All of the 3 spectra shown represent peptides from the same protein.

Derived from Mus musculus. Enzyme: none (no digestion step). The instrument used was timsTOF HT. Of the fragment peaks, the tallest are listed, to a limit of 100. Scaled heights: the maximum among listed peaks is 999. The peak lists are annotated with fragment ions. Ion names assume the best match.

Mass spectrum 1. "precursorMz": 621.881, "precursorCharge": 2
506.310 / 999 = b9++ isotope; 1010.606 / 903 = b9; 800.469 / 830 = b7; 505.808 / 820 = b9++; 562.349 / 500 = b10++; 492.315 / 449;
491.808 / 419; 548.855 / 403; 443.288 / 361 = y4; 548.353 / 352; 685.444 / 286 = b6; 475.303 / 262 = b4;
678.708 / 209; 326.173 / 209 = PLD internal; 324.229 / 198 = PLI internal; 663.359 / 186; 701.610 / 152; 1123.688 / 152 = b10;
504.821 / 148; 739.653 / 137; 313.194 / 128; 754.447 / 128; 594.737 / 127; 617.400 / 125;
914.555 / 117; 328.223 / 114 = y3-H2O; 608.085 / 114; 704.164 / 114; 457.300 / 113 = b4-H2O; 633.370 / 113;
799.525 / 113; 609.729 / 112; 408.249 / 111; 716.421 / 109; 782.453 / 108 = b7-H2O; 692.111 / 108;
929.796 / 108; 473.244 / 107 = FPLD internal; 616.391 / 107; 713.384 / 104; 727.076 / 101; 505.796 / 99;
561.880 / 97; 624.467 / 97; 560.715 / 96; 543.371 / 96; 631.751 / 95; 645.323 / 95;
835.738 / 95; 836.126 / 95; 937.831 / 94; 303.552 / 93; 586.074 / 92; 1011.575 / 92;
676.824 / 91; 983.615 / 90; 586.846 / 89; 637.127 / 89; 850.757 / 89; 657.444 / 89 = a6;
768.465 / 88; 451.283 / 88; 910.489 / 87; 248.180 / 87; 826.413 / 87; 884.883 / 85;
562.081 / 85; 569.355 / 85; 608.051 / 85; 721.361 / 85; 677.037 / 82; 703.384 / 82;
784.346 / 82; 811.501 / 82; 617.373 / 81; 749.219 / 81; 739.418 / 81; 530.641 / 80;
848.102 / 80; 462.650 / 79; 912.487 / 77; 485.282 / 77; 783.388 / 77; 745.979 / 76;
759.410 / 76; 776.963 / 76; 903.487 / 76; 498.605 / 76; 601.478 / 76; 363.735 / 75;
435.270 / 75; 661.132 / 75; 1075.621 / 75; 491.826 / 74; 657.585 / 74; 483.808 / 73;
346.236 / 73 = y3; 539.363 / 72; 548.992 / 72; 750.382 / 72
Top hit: AKKFPLDPLIT (0.99)

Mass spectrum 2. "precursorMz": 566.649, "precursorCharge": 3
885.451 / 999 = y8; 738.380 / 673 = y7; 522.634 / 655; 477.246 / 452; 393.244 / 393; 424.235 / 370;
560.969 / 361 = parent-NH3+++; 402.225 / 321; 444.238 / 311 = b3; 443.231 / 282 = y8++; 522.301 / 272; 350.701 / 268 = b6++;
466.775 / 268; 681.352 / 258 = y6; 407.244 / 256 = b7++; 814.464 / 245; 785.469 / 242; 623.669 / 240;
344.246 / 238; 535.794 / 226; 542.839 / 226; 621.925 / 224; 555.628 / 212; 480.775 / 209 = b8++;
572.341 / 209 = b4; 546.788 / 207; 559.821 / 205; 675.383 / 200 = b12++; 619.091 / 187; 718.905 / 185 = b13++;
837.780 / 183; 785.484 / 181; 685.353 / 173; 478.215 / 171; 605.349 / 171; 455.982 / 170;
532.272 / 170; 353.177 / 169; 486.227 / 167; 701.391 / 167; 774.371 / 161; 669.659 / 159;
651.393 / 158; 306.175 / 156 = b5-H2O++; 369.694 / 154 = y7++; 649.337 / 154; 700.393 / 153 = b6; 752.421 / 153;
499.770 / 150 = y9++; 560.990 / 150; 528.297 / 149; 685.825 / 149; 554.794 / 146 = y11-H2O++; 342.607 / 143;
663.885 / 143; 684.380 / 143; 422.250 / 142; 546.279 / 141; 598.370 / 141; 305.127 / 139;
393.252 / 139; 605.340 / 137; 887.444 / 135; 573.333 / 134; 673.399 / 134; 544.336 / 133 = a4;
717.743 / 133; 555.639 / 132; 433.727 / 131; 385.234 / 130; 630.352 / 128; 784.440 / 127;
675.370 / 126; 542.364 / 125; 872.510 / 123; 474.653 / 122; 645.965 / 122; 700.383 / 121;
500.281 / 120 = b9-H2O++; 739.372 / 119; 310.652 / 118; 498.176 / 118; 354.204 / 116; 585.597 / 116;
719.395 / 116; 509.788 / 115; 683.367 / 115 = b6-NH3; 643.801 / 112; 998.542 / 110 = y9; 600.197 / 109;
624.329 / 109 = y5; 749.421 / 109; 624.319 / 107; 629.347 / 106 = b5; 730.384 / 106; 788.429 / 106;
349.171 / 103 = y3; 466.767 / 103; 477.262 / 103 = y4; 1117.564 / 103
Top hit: RTWKGAIFGGFKSKD (0.90)

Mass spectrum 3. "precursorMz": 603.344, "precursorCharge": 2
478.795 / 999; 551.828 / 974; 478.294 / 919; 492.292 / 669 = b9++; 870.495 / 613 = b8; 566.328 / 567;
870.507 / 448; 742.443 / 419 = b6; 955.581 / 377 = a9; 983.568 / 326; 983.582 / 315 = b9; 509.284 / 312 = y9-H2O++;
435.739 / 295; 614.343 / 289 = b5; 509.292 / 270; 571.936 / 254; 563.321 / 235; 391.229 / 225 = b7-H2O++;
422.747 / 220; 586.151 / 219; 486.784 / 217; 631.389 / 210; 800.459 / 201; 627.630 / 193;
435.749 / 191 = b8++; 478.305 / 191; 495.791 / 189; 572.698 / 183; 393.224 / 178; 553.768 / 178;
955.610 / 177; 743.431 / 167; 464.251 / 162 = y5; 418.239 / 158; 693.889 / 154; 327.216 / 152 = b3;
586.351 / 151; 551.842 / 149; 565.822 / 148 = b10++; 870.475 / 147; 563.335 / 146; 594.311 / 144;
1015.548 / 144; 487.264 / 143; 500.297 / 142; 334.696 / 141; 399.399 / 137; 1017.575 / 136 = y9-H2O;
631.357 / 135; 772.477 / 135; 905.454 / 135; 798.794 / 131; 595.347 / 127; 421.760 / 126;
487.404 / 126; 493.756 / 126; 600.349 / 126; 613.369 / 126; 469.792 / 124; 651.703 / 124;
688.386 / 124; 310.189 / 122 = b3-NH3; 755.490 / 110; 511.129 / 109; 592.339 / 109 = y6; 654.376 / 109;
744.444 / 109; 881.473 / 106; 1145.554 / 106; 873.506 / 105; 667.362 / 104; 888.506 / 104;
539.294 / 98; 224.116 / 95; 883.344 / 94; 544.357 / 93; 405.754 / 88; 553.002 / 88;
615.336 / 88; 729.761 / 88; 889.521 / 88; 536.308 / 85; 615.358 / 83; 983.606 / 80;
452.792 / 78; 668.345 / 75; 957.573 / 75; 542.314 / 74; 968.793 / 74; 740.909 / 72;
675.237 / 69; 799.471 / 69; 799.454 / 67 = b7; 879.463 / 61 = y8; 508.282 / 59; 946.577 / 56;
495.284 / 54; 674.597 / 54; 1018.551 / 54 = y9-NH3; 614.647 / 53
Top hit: LGRTWKGAIFG (0.99)

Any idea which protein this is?
Alcohol dehydrogenase 1 (Adh1, P00329).

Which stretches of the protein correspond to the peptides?
LGRTWKGAIFG (311-321), RTWKGAIFGGFKSKD (313-327), AKKFPLDPLIT (338-348).

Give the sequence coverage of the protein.
28 of 375 residues covered (7%).